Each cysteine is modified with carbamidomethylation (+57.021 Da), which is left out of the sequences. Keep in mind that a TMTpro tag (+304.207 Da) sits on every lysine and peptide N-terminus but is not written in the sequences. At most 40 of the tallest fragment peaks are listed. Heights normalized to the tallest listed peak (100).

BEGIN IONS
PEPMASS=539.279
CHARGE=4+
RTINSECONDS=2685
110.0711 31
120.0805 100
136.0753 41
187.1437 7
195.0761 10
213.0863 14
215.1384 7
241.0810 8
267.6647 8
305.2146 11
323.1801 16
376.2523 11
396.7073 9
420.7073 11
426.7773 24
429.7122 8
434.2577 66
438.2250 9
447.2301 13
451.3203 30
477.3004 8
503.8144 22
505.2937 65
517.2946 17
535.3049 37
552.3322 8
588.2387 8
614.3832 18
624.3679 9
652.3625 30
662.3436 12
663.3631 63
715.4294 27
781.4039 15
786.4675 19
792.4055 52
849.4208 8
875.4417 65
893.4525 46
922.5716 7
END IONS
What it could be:
* EAFEAYTDHATYK	99%
Elemental formula: C86[13C]14H146N18[15N]4O30 | Share of listed intensity explained: 48% | Backbone bonds with an ion: 8 of 12 | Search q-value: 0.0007 | Species: Homo sapiens
Assignments: 451.3203 y1+, 614.3832 y2+, 715.4294 y3+, 786.4675 y4+, 434.2577 b1+, 505.2937 b2+, 652.3625 b3+, 781.4039 b4+, 477.3004 a2+, 624.3679 a3+, 110.0711 Imm-H, 120.0805 Imm-F, 136.0753 Imm-Y, 305.2146 tag ion

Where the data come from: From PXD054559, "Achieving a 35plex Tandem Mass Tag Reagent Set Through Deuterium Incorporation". The sample derives from Homo sapiens. Sample conditions: material: cells. The peptides result from digestion with trypsin. These are HCD spectra.